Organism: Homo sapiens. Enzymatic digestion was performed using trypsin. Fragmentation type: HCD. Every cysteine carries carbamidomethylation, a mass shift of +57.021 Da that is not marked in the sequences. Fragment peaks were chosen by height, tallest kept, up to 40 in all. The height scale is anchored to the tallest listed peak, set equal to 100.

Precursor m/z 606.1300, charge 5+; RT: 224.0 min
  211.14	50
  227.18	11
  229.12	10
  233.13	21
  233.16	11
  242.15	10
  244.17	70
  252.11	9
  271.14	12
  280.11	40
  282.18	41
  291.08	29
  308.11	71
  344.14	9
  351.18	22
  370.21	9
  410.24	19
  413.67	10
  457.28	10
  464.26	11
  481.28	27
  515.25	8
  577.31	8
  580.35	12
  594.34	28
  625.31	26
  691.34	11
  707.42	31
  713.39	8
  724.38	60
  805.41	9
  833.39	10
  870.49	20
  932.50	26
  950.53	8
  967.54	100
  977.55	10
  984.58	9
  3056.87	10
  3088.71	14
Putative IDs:
1. FCPLAQAVIKPIHDLDLQPYLHNVPK (90%)
PTMs: only the fixed ones
Calculated monoisotopic mass: 3025.6212 Da
Intensity explained: 79%
Bonds covered: 7 of 25
Source protein: Sacsin (SACS, Q9NZJ4)
Fragment ions:
967.54 → y8
308.11 → b2
244.17 → y2
724.38 → int. PYLHNV
211.14 → int. PL
282.18 → int. PLA
280.11 → a2
707.42 → y6
594.34 → y5
481.28 → int. PLAQA
625.31 → int. PYLHN
351.18 → int. HNV
870.49 → y7
410.24 → int. PLAQ
580.35 → int. PLAQAV
271.14 → int. AQA
691.34 → int. PIHDLD
464.26 → int. LHNV
229.12 → int. DL
242.15 → int. LQ
457.28 → y4
252.11 → int. HN
370.21 → int. AQAV
344.14 → int. DLD
577.31 → y5-NH3